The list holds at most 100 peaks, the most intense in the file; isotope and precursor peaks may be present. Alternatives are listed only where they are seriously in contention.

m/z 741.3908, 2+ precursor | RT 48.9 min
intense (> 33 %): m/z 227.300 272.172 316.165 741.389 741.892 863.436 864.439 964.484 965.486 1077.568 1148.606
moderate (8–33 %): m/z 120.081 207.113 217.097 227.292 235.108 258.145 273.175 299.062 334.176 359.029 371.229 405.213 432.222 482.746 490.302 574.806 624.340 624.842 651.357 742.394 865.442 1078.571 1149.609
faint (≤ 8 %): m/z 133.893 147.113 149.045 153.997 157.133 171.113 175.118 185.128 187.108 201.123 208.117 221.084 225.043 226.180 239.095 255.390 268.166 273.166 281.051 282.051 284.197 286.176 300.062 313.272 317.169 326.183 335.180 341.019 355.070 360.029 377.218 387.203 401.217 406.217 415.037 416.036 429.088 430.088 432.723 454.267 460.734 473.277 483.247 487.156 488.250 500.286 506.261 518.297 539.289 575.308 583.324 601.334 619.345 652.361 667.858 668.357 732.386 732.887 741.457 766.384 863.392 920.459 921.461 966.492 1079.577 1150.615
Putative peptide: FSVAITPDHLEPR (prob. 99%)
Chemical formula: C67H104N18O20 | Mass error: -0.3 ppm | Explained intensity: 81% | Backbone bonds with an ion: 11 of 12 | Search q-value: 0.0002 | Species: Homo sapiens | Neutral mass: 1480.767 Da | Cleavage: one end was not made by the enzyme
Ion assignments: 120.081 [immonium F], 157.133 [internal-AI-CO], 171.113 [internal-VA], 175.118 [y1], 185.128 [internal-AI], 187.108 [internal-SV], 207.113 [a2], 208.117 [a2 isotope], 217.097 [b2-H2O], 235.108 [b2], 258.145 [internal-SVA], 268.166 [internal-AIT-H2O], 272.172 [y2], 273.175 [y2 isotope], 284.197 [internal-VAI], 286.176 [internal-AIT], 316.165 [b3-H2O], 317.169 [b3-H2O isotope], 334.176 [b3], 335.180 [b3 isotope], 371.229 [internal-SVAI], 377.218 [a4], 387.203 [b4-H2O], 401.217 [y3], 405.213 [b4], 406.217 [b4 isotope], 432.222 [y7^2+], 432.723 [y7^2+ isotope], 482.746 [y8^2+], 483.247 [y8^2+ isotope], 490.302 [a5], 500.286 [b5-H2O], 518.297 [b5], 539.289 [y9^2+], 574.806 [y10^2+], 575.308 [y10^2+ isotope], 601.334 [b6-H2O], 619.345 [b6], 624.340 [y11^2+], 624.842 [y11^2+ isotope], 651.357 [y5], 652.361 [y5 isotope], 667.858 [y12^2+], 668.357 [y12^2+ isotope], 732.386 [parent-H2O^2+], 732.887 [parent-H2O^2+ isotope], 741.389 [parent^2+], 741.892 [parent^2+ isotope], 742.394 [parent^2+ 2nd isotope], 766.384 [y6], 863.436 [y7], 864.439 [y7 isotope], 865.442 [y7 2nd isotope], 964.484 [y8], 965.486 [y8 isotope], 966.492 [y8 2nd isotope], 1077.568 [y9], 1078.571 [y9 isotope], 1079.577 [y9 2nd isotope], 1148.606 [y10], 1149.609 [y10 isotope], 1150.615 [y10 2nd isotope]

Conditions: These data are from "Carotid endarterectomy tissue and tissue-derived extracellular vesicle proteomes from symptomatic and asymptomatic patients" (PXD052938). Species: Homo sapiens. For digestion, trypsin was used. Measured on Orbitrap Exploris 480 (HCD).